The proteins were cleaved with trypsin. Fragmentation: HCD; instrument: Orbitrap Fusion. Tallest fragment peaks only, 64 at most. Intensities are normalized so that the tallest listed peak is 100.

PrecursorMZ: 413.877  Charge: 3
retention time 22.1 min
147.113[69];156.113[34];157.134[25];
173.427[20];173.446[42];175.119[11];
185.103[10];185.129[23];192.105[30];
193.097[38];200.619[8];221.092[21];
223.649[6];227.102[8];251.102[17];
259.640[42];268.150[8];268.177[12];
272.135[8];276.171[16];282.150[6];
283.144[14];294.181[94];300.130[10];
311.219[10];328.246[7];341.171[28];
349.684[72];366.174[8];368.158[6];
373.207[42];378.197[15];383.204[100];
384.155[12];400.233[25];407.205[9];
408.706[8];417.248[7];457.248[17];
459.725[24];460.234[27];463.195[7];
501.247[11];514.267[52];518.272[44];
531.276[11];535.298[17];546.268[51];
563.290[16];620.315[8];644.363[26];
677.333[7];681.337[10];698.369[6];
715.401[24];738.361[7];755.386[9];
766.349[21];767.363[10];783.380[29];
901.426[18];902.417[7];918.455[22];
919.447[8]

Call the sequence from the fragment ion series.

A neutral mass of 1238.609 Da follows from the precursor at m/z 413.877 with charge 3+.

With water plus a proton (19.018) as the starting point, the y ladder from the C-terminus reads:
y1 147.113: +128.095 = K
y2 294.181: +147.068 = F
y3 457.248: +163.067 = Y
y4 514.267: +57.019 = G
y5 677.333: +163.066 = Y
From the last y ion to the whole peptide (MH+): 562.28 = a gap, left open

In the b series, reading runs from the N-terminus and begins at a proton (1.007):
b ion 400.233: +399.226 = a gap, left open
b ion 563.290: +163.057 = Y
b ion 783.380: +220.090 = a mass that would fit G + Y
From: last b ion; to: whole peptide (MH+ - H2O); difference: 438.23 = a gap, left open

From these steps alone: <399.226>YYGYFK.

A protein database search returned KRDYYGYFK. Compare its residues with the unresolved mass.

399.226 = KRD (calculated 399.223)
Calculated mass 1238.608 Da; observed 1238.609 Da.

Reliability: 99%
Matched peaks: 147.113 (y(1)) | 192.105 (b(3)-NH3^2) | 200.619 (b(3)^2) | 268.177 (b(2)-NH3) | 276.171 (y(2)-H2O) | 282.150 (b(4)^2) | 294.181 (y(2)) | 368.158 (internal GYF) | 383.204 (b(3)-NH3) | 384.155 (internal YYG) | 400.233 (b(3)) | 457.248 (y(3)) | 514.267 (y(4)) | 535.298 (a(4)) | 546.268 (b(4)-NH3) | 563.290 (b(4)) | 620.315 (precursor^2) | 677.333 (y(5)) | 755.386 (a(6)) | 766.349 (b(6)-NH3) | 783.380 (b(6))